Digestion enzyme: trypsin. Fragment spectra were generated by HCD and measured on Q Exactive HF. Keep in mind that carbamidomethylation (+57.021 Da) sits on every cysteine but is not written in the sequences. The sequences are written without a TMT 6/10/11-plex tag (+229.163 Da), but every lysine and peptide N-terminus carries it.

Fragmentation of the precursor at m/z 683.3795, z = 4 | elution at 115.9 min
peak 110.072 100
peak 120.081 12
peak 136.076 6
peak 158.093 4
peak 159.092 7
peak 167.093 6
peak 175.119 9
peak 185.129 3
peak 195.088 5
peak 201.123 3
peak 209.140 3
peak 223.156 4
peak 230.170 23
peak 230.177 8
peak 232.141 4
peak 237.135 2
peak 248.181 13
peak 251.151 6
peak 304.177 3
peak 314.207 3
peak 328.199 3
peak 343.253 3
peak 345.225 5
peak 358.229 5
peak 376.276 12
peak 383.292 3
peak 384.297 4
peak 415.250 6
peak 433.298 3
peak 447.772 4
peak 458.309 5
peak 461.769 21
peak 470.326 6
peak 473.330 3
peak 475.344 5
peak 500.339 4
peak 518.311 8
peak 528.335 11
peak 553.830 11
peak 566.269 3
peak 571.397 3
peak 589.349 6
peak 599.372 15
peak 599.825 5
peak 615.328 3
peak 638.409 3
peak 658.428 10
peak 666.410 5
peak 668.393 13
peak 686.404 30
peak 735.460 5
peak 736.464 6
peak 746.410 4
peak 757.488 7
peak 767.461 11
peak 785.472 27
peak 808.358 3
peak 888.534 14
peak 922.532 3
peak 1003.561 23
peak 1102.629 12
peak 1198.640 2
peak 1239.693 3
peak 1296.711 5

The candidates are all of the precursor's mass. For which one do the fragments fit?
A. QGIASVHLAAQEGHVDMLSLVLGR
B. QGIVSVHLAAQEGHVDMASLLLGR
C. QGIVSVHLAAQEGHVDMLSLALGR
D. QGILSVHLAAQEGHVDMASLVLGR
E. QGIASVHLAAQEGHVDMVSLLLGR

QGIASVHLAAQEGHVDMVSLLLGR (E). The number of matched b and y ions is 21 for A, 9 for B, 6 for C, 6 for D and 24 for E.

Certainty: confident, 99%
Peak identities:
110.072 imm. H
158.093 y1-NH3
167.093 internal GH-CO
175.119 y1
185.129 internal IA
195.088 internal GH
201.123 internal SL
209.140 internal VH-CO
223.156 internal HL-CO
230.170 cleaved tag
232.141 y2
237.135 internal VH
251.151 internal HL
314.207 internal SLL
328.199 y3-NH3
345.225 y3
358.229 b1
415.250 b2
458.309 y4
461.769 b7++
500.339 a3
518.311 b8++
528.335 b3
553.830 b9++
571.397 y5
589.349 b10++
599.372 b4
658.428 y6
668.393 b5-H2O
686.404 b5
746.410 b13++
757.488 y7
767.461 b6-H2O
785.472 b6
888.534 y8
922.532 b7
1003.561 y9
1102.629 y10
1239.693 y11
1296.711 y12